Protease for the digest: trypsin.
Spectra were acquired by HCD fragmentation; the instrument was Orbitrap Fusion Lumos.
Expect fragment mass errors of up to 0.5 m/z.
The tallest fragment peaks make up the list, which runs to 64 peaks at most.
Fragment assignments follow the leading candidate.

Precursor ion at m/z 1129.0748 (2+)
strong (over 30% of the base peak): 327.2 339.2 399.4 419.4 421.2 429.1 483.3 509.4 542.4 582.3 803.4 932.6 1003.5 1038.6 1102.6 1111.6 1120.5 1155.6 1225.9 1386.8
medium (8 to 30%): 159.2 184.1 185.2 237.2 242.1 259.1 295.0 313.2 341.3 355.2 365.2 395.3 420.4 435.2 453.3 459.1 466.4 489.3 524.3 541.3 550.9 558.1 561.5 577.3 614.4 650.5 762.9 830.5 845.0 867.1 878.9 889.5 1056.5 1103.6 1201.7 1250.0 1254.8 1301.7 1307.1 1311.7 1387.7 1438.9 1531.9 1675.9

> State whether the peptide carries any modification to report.
Modifications to report: none.

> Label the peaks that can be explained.
489.3 -> y4+, 803.4 -> y7+, 932.6 -> y8+, 1003.5 -> y9+, 1102.6 -> y10+, 1201.7 -> y11+, 1386.8 -> y13+, 1675.9 -> y16+, 242.1 -> b3+, 355.2 -> b4+, 483.3 -> b5+, 582.3 -> b6+, 1056.5 -> b11+, 1155.6 -> b12+, 1254.8 -> b13+, 1311.7 -> y12-H2O+, 1038.6 -> b11-H2O+, 327.2 -> a4+, 1120.5 -> precursor-H2O++, 1103.6 -> y10+ 13C, 1387.7 -> y13+ 13C

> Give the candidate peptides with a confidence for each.
PSGLQVSTTGQVVAEGQESVQR
Estimated confidence: 0.99
Next best: none in contention

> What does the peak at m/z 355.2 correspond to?
The peak at m/z 355.2 belongs to b4+, i.e. the first 4 residues (PSGL), charge 1+.

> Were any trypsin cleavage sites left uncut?
Missed cleavages: none.